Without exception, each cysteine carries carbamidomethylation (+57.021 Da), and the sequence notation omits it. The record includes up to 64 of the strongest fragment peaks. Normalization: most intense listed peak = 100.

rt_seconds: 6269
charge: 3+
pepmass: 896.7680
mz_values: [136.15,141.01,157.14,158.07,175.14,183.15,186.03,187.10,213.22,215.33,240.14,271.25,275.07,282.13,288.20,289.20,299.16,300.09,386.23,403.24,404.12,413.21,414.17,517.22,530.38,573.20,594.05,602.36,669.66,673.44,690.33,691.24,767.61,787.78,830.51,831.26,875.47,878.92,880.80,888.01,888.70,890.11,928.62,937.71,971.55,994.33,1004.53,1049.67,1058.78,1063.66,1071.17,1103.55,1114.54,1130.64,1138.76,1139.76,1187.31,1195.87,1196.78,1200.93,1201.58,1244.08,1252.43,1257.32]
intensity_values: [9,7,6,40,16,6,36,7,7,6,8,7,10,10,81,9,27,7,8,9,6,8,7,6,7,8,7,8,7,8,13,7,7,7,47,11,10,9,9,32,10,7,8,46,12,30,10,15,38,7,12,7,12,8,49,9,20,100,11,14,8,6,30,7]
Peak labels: y1 175.14; y2 288.20; y3 403.24; y6 690.33; y8 875.47; y9 1004.53; y10 1103.55; y15++ 830.51; y16++ 888.01; y17++ 937.71; y18++ 994.33; y19++ 1058.78; y20++ 1138.76; y21++ 1195.87; y22++ 1252.43; b2 186.03; b3 299.16; b4 413.21; b5 573.20; b22++ 1200.93; y1-H2O 157.14; y3-NH3 386.23; y5-NH3 602.36; y16-H2O++ 878.92; y17-H2O++ 928.62; y19-H2O++ 1049.67; b3-NH3 282.13; a2 158.07; y6 isotope 691.24
Leading candidate: NALNCELVDSLREAVENAASEDIR
Probability correct: 99%
Modifications: only the fixed ones
Precursor mass error: +0.0 ppm
Matched intensity: 71%
Cleavages seen: 15 of 23
Organism: Mycolicibacterium smegmatis
Measured neutral mass: 2687.282 Da
Stretches of unproven order: N1-A2, S10-A14, N17-A18, A19-E21

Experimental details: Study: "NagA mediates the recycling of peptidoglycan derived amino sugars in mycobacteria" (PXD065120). The sample was sourced from Mycolicibacterium smegmatis. Experimental condition: material: whole cells; medium: Middlebrook 7H9; time: mid-exponential phase (OD600 0.8); genotype: wild type. The digesting enzyme was trypsin. Recorded on Orbitrap Fusion. MS2 resolution: low (0.5 m/z tolerance).